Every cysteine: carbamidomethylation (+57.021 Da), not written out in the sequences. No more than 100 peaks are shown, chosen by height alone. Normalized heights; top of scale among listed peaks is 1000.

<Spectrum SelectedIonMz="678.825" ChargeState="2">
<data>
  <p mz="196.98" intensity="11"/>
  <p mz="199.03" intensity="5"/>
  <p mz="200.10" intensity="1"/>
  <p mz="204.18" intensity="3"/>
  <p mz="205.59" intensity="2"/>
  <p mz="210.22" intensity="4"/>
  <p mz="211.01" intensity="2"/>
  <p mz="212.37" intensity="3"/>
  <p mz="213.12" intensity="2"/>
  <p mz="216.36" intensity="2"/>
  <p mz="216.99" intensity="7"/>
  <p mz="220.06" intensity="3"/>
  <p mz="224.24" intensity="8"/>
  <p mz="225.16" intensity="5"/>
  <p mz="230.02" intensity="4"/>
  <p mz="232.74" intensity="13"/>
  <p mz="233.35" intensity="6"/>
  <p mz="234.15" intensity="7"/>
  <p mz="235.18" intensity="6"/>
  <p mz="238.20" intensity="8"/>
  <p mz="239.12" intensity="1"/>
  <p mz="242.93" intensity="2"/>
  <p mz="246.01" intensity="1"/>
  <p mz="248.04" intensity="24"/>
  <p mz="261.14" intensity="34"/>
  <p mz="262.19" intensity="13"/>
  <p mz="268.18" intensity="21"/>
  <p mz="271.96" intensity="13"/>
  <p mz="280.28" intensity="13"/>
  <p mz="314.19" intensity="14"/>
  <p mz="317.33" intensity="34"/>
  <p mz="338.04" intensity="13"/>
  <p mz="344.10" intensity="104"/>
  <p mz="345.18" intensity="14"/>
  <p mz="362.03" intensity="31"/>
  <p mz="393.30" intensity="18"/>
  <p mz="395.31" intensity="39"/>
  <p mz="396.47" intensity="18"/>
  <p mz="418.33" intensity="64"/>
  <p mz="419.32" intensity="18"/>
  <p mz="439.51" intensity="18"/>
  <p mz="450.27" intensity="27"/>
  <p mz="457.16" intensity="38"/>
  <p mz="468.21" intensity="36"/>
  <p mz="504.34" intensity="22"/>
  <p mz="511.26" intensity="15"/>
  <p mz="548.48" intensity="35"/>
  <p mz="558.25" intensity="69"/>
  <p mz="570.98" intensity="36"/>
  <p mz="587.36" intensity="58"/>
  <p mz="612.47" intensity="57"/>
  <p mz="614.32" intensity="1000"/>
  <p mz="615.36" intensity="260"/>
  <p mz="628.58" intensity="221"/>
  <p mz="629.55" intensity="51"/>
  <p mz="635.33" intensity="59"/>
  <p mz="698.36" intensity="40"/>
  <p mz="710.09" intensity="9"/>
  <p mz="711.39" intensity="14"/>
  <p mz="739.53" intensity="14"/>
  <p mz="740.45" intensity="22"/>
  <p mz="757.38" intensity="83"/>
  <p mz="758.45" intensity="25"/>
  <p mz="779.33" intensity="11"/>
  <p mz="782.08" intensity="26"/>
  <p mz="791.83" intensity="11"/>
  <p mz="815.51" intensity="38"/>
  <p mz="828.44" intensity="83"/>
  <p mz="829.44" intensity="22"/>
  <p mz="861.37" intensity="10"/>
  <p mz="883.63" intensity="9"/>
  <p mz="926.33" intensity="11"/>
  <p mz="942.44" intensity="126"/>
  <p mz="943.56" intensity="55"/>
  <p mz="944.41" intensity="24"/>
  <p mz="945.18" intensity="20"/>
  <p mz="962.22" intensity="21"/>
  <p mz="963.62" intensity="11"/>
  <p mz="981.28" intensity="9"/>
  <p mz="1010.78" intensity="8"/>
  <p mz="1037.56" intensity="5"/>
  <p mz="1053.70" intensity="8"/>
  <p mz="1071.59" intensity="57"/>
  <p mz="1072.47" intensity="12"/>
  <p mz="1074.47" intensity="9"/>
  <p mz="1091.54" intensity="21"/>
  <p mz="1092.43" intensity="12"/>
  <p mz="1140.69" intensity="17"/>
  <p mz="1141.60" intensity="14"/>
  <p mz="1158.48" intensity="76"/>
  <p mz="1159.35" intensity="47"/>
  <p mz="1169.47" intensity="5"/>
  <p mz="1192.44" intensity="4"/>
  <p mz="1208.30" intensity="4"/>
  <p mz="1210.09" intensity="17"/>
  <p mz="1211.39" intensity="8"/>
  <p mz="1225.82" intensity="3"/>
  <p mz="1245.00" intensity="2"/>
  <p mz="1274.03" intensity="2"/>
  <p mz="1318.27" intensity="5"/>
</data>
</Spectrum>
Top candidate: TPSENAQAYFTK (0.99)
Modifications: none | Calculated mass: 1355.6357 Da | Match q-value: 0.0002 | Protein match: Rqc2 homolog RqcH (rqcH, O34693) | Position in protein: 368-379
Ions assigned:
| m/z | ion |
|---|---|
| 628.58 | y11^2+ |
| 942.44 | y8 |
| 757.38 | y6 |
| 828.44 | y7 |
| 1158.48 | y10 |
| 558.25 | y4 |
| 1071.59 | y9 |
| 943.56 | y8 13C |
| 1159.35 | y10 13C |
| 395.31 | y3 |
| 758.45 | y6 13C |
| 248.04 | y2 |
| 829.44 | y7 13C |
| 740.45 | y6-NH3 |
| 268.18 | b3-H2O |
| 1091.54 | b10-H2O |
| 1072.47 | y9 13C |

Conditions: Taxonomy: Bacillus subtilis subsp. subtilis str. 168. Experimental condition: strain: 168; material: cells; medium: LB; extract: anti-FLAG affinity pull-down, in-gel tryptic digest. Enzymatic digestion was performed using trypsin. Data were collected on Q Exactive Plus. Low-resolution MS/MS; allow 0.5 m/z on fragment masses.